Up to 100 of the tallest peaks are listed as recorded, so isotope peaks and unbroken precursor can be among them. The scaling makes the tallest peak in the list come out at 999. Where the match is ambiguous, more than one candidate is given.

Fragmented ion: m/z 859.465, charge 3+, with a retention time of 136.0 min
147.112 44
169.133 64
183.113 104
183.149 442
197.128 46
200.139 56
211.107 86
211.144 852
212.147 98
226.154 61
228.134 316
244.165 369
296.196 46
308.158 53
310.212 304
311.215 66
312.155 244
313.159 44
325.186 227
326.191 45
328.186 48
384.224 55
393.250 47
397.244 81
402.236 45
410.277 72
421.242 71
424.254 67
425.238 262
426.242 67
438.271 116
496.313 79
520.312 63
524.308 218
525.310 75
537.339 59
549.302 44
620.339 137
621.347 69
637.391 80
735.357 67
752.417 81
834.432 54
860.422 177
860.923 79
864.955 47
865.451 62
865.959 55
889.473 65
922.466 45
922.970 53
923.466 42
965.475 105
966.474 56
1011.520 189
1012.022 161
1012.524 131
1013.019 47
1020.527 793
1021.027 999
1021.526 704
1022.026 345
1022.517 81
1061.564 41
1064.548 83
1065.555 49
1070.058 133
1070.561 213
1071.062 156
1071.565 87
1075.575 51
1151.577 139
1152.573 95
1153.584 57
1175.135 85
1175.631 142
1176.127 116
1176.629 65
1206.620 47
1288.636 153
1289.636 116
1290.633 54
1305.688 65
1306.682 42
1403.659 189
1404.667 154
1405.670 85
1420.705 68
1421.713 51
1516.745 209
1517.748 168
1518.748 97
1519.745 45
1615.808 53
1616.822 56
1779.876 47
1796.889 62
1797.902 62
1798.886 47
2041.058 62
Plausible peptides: {"INPLVPVDLVIDHSVMVDAFGTPK": 0.99}
Formula: C118H190N28O34S
Calculated mass: 2575.3720 Da
Bonds covered: 20 of 23
Protein match: Aconitate hydratase (B9G79_03475, A0A1Z3N5E4)
Protein's organism: Bdellovibrio bacteriovorus
Fragment ions: 147.11 (y1); 169.13 (internal VP-CO); 183.15 (internal PL-CO); 197.13 (internal VP); 200.14 (a2); 211.11 (b2-NH3); 211.14 (internal PL); 212.15 (internal PL M+1); 226.15 (y2-H2O); 228.13 (b2); 244.17 (y2); 296.20 (internal VPV); 308.16 (b3-NH3); 310.21 (internal PLV); 311.22 (internal PLV M+1); 312.16 (internal PVD); 313.16 (internal PVD M+1); 325.19 (b3); 326.19 (b3 M+1); 328.19 (y3-NH3); 384.22 (y4-H2O); 402.24 (y4); 410.28 (a4); 421.24 (b4-NH3); 424.25 (internal NPLV); 425.24 (internal PVDL); 426.24 (internal PVDL M+1); 438.27 (b4); 520.31 (b5-NH3); 524.31 (internal PVDLV); 525.31 (internal PVDLV M+1); 537.34 (b5); 549.30 (y5); 620.34 (y6); 621.35 (y6 M+1); 637.39 (internal PVDLVI); 735.36 (y7); 834.43 (y8); 864.96 (y16++); 865.45 (y16++ M+1); 865.96 (y16++ M+2); 922.47 (y17++); 922.97 (y17++ M+1); 923.47 (y17++ M+2); 965.48 (y9); 966.47 (y9 M+1); 1011.52 (y19-H2O++); 1012.02 (y19-H2O++ M+1); 1012.52 (y19-H2O++ M+2); 1013.02 (y19-H2O++ M+3); 1020.53 (y19++); 1021.03 (y19++ M+1); 1021.53 (y19++ M+2); 1022.03 (y19++ M+3); 1064.55 (y10); 1065.56 (y10 M+1); 1070.06 (y20++); 1070.56 (y20++ M+1); 1071.06 (y20++ M+2); 1071.57 (y20++ M+3); 1151.58 (y11); 1152.57 (y11 M+1); 1153.58 (y11 M+2); 1175.14 (y22++); 1175.63 (y22++ M+1); 1176.13 (y22++ M+2); 1176.63 (y22++ M+3); 1206.62 (b23-H2O++); 1288.64 (y12); 1289.64 (y12 M+1); 1290.63 (y12 M+2); 1403.66 (y13); 1404.67 (y13 M+1); 1405.67 (y13 M+2); 1516.75 (y14); 1517.75 (y14 M+1); 1518.75 (y14 M+2); 1519.75 (y14 M+3); 1615.81 (y15); 1616.82 (y15 M+1)

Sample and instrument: Experimental condition: organism: Bdellovibrio bacteriovorus; material: cells; extract: whole cell extract; method: Q Exactive, HCD, 120 min gradient. Cleaved with trypsin. MS/MS fragmentation: HCD.